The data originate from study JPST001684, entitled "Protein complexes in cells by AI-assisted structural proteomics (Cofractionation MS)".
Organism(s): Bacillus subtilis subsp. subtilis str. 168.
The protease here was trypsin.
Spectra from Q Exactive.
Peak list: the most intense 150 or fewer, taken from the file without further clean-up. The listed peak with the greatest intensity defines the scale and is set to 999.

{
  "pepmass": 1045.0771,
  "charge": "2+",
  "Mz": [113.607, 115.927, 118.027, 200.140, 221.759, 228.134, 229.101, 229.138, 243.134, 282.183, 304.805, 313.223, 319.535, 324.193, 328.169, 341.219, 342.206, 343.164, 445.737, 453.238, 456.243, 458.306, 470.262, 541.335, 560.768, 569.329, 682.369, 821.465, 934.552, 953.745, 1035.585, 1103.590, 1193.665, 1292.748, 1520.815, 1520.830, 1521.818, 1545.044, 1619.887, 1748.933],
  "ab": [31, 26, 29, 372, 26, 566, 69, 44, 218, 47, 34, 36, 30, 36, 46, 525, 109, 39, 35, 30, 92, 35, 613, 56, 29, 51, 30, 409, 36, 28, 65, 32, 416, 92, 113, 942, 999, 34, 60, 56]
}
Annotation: 458.31 y4+, 821.47 y7+ +PHE, 934.55 y8+ +I, 1035.59 y9+ +T, 1193.67 y11+ +GT, 1292.75 y12+ +V, 1520.83 y14+ +PM, 1619.89 y15+ +V, 1748.93 y16+ +E, 228.13 b2+ +NL, 341.22 b3+ +I, 470.26 b4+ +E, 569.33 b5+ +V, 324.19 b3-NH3+, 453.24 b4-NH3+, 200.14 a2+, 313.22 a3+, 541.34 a5+, 229.10 int(PM), 243.13 int(IE), 328.17 int(VPM), 229.14 b2+ iso1
Peptide: NLIEVPMVGTTIPHEIIGR (prob. 99%)
PTMs: none; Elemental formula: C93H157N25O27S; Theoretical neutral mass: 2088.1401 Da; Matched intensity: 73%; Bond coverage: 10 of 18; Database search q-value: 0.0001; Protein: Small ribosomal subunit protein uS5 (rpsE, P21467); Protein positions: 70-88; Species: Bacillus subtilis; Measured neutral mass: 2088.140 Da; Residues whose order the peaks leave open: N1-L2, P6-M7, G9-T10, P13-E15, I16-R19